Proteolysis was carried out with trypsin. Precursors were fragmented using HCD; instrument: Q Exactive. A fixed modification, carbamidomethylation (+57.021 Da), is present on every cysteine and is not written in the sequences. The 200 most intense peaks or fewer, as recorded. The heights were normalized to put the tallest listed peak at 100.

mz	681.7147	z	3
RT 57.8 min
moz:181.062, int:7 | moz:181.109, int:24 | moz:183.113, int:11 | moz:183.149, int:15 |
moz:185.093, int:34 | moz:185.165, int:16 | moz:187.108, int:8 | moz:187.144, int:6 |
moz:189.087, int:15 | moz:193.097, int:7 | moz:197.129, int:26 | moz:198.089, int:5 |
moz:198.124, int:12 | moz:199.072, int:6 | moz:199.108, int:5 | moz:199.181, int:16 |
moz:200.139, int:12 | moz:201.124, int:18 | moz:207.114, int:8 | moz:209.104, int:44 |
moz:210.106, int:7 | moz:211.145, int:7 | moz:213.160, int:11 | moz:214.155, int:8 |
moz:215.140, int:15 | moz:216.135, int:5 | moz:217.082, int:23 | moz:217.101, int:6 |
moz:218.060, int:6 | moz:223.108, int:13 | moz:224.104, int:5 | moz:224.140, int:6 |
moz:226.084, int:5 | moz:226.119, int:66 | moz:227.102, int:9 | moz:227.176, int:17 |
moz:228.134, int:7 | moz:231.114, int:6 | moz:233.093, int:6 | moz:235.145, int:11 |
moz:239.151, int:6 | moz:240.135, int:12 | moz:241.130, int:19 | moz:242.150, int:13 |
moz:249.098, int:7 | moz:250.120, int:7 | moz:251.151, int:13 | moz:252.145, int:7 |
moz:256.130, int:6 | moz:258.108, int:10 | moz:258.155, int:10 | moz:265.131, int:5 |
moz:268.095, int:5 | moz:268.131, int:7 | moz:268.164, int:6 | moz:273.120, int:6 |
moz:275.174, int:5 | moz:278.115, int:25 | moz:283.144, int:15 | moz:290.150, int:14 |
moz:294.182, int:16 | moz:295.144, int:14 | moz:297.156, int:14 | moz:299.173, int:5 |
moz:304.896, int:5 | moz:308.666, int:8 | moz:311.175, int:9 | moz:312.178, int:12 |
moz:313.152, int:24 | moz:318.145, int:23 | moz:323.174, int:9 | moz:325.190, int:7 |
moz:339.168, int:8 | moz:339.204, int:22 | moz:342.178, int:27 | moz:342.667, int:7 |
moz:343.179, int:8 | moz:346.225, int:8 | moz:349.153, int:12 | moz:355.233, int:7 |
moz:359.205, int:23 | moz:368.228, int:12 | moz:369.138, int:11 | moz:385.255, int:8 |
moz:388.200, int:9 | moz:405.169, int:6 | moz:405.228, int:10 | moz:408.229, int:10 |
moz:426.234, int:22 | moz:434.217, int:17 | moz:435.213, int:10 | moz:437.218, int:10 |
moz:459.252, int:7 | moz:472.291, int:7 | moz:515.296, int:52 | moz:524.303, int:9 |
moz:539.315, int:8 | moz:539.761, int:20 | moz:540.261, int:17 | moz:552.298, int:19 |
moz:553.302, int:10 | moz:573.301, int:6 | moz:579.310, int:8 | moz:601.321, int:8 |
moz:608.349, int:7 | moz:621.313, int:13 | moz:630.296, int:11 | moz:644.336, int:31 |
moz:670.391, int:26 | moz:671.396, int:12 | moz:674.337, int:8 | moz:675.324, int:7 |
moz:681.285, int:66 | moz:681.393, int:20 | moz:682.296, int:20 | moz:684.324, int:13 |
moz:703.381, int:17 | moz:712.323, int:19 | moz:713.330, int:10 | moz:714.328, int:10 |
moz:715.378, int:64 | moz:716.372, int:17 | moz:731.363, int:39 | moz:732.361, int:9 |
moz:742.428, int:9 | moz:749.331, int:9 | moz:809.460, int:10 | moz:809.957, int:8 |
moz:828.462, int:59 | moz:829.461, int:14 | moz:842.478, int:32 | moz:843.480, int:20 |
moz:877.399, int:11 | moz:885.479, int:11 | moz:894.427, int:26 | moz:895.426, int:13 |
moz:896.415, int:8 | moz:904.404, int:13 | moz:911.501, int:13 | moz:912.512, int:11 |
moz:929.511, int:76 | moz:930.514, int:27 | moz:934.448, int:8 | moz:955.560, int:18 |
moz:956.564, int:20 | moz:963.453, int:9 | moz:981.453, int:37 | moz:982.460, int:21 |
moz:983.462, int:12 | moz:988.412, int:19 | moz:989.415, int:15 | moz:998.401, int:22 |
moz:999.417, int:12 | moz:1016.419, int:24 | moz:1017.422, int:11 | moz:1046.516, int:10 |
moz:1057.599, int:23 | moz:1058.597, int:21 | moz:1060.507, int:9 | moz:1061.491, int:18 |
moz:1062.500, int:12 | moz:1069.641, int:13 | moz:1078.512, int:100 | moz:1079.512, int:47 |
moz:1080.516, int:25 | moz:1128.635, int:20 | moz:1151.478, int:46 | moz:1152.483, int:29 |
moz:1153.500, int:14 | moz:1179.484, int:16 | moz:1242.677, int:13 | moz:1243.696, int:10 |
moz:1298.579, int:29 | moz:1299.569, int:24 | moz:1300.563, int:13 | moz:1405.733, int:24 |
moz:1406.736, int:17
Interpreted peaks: 929.511 y9+, 715.378 y7+, 828.462 y8+, 515.296 y5+, 185.093 b2+, 644.336 y6+, 930.514 y9+ iso1, 342.178 y3-NH3+, 313.152 b3+, 1405.733 y13+, 359.205 y3+, 1057.599 y10+, 426.234 b4+, 339.204 PQL internal, 1058.597 y10+ iso1, 1128.635 y11+, 1406.736 y13+ iso1, 703.381 y13++, 295.144 b3-H2O+, 829.461 y8+ iso1, 1242.677 y12+, 911.501 y9-H2O+, 349.153 YNA internal, 912.512 y9-H2O+ iso1, 258.155 y5++, 408.229 b4-H2O+, 809.460 y15++, 258.108 AEG internal, 809.957 y15++ iso1, 539.315 b5+, 343.179 y3-NH3+ iso1, 355.233 QLL internal, 608.349 b11++
Top candidate: SPQLLVYNAKTLAEGVPSR 99%
Formula: C91H151N25O28
Mass error: +3.0 ppm
Explained intensity: 26%
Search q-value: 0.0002
Measured neutral mass: 2042.122 Da